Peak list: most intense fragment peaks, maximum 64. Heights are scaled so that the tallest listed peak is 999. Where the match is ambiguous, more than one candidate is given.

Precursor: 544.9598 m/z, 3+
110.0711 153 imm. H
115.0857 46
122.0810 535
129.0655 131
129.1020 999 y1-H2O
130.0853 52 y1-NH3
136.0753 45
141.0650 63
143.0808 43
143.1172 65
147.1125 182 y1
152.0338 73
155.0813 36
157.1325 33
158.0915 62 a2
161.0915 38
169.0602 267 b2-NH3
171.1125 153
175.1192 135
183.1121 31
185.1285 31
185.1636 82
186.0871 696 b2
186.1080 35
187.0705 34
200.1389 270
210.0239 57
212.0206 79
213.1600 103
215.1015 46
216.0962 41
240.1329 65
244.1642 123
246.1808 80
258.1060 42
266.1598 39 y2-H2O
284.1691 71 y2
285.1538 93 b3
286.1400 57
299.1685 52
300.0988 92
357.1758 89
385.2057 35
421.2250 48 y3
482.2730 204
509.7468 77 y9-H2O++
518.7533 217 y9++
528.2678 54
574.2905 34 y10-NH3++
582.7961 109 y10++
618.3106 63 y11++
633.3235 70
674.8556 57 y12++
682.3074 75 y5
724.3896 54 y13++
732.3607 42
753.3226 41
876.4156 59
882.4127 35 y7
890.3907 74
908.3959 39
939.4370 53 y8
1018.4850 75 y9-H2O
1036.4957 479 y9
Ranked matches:
#1 GQVLAKPGTVTC[Carbamidomethyl]HHK (confidence 0.99)
Modifications: carbamidomethylation on C12; Calculated mass: 1631.8566 Da; Mass error: +0.6 ppm

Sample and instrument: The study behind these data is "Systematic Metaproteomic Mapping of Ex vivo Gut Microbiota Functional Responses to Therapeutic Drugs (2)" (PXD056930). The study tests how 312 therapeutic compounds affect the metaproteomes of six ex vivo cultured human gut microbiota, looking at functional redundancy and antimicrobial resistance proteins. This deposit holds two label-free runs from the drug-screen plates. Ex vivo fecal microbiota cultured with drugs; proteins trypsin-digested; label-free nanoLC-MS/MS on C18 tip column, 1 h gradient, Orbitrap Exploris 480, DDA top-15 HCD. Sample details: organism: human gut metagenome; material: feces (ex vivo cultured gut microbiota). The proteins had been digested by trypsin. Instrument and fragmentation method: Orbitrap Exploris 480, HCD.